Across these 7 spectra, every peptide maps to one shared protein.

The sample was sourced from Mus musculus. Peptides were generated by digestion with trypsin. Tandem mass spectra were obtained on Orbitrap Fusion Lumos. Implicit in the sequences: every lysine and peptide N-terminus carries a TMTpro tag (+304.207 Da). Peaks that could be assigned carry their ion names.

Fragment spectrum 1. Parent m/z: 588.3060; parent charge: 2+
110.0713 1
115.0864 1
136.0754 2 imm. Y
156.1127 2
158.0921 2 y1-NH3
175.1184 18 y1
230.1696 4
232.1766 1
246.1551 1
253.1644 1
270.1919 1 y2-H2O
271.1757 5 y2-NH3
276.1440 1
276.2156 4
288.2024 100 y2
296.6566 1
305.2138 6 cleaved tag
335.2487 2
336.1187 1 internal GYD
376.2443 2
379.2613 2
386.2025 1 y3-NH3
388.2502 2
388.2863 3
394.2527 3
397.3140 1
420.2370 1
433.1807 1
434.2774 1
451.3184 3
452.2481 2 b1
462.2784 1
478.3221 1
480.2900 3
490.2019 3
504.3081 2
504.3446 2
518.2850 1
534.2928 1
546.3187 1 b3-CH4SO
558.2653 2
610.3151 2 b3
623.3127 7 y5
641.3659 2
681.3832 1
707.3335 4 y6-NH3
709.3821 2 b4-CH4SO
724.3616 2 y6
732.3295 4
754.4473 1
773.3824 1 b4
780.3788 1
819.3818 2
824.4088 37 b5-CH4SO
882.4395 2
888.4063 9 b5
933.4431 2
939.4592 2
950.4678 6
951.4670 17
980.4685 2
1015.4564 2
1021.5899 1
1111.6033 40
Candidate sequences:
1. M(ox)TGYDIR (confidence 0.99)

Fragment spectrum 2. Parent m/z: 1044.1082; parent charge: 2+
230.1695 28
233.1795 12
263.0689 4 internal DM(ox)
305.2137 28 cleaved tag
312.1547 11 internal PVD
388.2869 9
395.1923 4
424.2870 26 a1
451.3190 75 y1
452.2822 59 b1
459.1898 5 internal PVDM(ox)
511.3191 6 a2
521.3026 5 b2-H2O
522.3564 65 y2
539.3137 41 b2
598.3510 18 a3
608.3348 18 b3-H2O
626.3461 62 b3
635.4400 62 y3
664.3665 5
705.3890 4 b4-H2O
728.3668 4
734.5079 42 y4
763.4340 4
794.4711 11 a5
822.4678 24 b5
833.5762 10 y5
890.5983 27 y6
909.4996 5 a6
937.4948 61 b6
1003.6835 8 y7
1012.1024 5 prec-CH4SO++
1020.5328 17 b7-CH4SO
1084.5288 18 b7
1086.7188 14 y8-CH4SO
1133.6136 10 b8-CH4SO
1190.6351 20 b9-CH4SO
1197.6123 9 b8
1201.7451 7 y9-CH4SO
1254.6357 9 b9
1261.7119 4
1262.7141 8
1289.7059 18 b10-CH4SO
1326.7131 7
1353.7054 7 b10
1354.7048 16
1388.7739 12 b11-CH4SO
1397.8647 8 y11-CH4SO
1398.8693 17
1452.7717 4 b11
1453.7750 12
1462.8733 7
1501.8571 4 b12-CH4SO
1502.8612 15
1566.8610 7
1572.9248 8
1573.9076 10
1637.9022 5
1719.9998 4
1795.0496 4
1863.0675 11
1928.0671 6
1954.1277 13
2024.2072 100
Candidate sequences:
1. FSSPVDM(ox)LGVVLAK (confidence 0.99)

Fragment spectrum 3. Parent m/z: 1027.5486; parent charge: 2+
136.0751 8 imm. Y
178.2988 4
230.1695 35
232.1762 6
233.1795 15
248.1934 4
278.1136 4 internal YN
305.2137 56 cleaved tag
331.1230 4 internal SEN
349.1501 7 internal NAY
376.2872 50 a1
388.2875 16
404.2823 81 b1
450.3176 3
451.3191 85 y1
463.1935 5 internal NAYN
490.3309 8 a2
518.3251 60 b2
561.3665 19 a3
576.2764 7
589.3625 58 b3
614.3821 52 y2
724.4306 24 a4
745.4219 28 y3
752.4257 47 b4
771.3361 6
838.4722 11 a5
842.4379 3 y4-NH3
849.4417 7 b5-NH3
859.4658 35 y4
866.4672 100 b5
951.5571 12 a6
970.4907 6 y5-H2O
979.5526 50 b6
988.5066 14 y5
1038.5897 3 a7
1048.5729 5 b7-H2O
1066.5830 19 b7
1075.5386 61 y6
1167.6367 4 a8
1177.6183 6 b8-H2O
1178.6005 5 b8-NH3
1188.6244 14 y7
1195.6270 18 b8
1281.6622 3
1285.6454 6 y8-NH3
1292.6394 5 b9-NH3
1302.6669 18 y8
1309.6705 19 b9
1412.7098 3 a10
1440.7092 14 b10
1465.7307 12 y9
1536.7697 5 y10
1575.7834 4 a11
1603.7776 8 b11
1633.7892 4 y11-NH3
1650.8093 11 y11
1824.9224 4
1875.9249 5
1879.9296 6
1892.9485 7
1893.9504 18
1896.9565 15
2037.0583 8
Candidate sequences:
1. VNAYNISENMYK (confidence 0.99)

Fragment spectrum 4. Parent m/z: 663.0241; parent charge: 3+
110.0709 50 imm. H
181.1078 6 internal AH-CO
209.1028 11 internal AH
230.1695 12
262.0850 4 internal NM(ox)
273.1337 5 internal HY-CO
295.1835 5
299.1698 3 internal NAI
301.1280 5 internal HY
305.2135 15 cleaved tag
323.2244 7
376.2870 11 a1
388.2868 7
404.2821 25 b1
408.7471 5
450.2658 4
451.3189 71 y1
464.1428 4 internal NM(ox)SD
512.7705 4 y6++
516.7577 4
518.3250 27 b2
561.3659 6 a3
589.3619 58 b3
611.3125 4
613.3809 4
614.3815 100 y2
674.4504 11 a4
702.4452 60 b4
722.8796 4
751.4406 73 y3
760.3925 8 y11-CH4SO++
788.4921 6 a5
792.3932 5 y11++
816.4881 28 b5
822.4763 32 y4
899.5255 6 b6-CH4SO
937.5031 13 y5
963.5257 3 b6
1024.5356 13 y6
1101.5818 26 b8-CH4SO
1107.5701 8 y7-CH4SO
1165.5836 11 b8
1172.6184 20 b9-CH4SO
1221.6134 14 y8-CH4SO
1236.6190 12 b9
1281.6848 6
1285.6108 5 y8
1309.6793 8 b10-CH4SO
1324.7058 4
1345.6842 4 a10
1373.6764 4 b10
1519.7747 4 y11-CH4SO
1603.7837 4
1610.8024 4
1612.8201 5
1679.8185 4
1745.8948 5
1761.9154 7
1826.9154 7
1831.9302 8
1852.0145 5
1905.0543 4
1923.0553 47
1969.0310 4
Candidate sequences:
1. VNAINM(ox)SDAHYK (confidence 0.99)

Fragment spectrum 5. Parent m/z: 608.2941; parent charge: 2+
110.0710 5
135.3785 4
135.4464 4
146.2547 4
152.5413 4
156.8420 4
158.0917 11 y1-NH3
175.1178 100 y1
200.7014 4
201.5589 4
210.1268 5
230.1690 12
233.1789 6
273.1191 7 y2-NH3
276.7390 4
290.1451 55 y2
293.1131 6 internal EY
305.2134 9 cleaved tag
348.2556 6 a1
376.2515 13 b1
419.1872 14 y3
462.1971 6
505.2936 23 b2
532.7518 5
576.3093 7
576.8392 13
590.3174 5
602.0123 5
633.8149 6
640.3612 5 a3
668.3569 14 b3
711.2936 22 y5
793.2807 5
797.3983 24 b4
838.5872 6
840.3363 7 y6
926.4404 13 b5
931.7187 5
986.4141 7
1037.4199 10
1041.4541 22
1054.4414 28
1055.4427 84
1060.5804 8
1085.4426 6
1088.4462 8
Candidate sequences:
1. AEYEEDR (confidence 0.99)

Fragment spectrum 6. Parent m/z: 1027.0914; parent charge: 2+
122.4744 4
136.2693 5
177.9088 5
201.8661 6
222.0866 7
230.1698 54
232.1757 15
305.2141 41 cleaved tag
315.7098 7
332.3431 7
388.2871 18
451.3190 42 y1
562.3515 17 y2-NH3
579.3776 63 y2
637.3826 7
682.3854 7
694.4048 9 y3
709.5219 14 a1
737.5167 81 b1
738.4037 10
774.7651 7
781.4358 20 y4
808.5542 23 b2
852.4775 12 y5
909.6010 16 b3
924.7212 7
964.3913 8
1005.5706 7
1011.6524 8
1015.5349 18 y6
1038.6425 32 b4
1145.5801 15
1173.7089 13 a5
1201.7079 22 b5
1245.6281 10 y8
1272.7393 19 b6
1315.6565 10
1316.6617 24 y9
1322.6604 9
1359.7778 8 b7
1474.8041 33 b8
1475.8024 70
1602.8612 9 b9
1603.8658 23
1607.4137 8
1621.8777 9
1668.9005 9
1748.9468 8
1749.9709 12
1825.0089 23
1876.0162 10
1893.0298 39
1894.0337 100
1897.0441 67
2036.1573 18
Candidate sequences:
1. KATEYASDQK (confidence 0.99)

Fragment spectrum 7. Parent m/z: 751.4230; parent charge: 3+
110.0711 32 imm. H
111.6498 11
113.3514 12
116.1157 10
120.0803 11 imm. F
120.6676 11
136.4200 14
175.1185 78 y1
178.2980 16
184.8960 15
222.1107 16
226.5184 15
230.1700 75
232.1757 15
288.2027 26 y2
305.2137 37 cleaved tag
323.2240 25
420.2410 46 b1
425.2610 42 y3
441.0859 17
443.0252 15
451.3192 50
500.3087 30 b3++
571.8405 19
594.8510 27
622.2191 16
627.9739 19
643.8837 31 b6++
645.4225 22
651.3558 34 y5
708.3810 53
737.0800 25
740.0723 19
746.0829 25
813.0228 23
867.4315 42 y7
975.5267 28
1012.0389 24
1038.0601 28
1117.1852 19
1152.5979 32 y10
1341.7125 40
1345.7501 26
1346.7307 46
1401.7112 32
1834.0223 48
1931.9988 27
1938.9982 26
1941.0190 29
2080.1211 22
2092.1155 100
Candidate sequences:
1. DKFTSVVDTPEHLR (confidence 0.99)

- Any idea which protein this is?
  Nebulin (Neb, A0A571BF58).